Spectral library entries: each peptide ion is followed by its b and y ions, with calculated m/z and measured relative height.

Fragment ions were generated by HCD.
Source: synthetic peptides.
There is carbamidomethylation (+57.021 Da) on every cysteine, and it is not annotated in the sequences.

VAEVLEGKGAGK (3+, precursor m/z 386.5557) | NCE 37
- 138.089 = 2.00 y3++
- 147.113 = 17.00 y1
- 171.113 = 62.01 b2
- 204.134 = 3.00 y2
- 230.648 = 12.00 y5++
- 259.158 = 10.00 y6++
- 275.171 = 2.00 y3
- 300.155 = 100.00 b3
- 323.680 = 2.00 y7++
- 332.193 = 2.00 y4
- 380.222 = 6.00 y8++
- 399.224 = 15.00 b4
- 429.756 = 3.00 y9++
- 460.288 = 18.01 y5
- 512.308 = 2.00 b5
- 517.309 = 81.98 y6
- 646.352 = 54.98 y7
- 759.436 = 45.00 y8
- 858.504 = 14.00 y9

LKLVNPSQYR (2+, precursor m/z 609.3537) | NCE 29
- 175.119 = 6.00 y1
- 242.186 = 37.99 b2
- 338.182 = 3.00 y2
- 355.270 = 20.00 b3
- 454.339 = 10.00 b4
- 552.812 = 31.01 y9++
- 568.382 = 6.00 b5
- 650.326 = 64.99 y5
- 764.369 = 71.00 y6
- 863.437 = 62.99 y7
- 976.521 = 100.00 y8

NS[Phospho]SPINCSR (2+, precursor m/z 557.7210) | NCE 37
- 175.119 = 7.00 y1
- 262.151 = 5.00 y2
- 282.049 = 5.00 b2
- 373.684 = 22.00 y6++
- 417.200 = 1.00 y7++
- 422.182 = 11.00 y3
- 536.225 = 45.00 y4
- 649.309 = 27.00 y5
- 746.361 = 100.00 y6
- 833.393 = 11.00 y7

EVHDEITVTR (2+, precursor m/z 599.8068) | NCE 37
- 175.119 = 21.00 y1
- 229.118 = 1.00 b2
- 276.167 = 7.00 y2
- 366.177 = 14.00 b3
- 375.235 = 7.00 y3
- 476.283 = 26.00 y4
- 481.204 = 5.00 b4
- 485.751 = 77.00 y8++
- 535.285 = 3.00 y9++
- 589.367 = 29.00 y5
- 610.247 = 4.00 b5
- 718.409 = 52.00 y6
- 723.331 = 1.00 b6
- 833.436 = 100.00 y7
- 970.495 = 21.00 y8